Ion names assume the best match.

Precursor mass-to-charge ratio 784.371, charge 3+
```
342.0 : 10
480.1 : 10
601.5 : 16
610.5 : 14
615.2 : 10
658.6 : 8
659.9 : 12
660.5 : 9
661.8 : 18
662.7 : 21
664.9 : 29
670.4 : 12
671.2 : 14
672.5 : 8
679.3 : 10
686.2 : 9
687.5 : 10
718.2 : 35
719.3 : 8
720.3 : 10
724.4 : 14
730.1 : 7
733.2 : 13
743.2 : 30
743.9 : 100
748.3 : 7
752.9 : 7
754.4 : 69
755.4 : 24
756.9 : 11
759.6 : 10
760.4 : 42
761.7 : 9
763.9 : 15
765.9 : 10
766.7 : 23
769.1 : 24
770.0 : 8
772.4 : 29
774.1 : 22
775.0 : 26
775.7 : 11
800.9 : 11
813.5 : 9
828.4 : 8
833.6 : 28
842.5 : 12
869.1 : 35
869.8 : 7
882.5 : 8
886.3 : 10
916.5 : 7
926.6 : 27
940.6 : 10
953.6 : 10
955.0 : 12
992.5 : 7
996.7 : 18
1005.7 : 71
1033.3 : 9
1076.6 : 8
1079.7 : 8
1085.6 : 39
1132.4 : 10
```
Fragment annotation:
342.0	y(2)
615.2	y(5)
686.2	y(6)
886.3	y(8)
1033.3	y(9)
1132.4	y(10)
610.5	b(12)++
659.9	b(13)++
769.1	b(15)++
833.6	b(16)++
869.1	b(17)++
926.6	b(18)++
955.0	b(19)++
1005.7	b(20)++
1085.6	b(21)++
916.5	b(9)-H2O
601.5	b(12)-H2O++
760.4	b(15)-H2O++ or b(15)-NH3++
Match: LSGKPTHVNVSVVM[+15.9949]AEADGTC[+57.0215]Y
Est. probability: 99%
PTMs: oxidation on M14 and carbamidomethylation on C21
Chemical formula: C99H159N27O35S2
Monoisotopic mass: 2350.0933 Da
Bonds covered: 10 of 21
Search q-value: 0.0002
Measured neutral mass: 2350.091 Da
Order not shown by the fragments: L1-V12

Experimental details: This one is from Equus caballus. The protease used was trypsin. MS/MS acquired on Orbitrap Fusion. Fragment masses are of low resolution, good to about 0.5 m/z.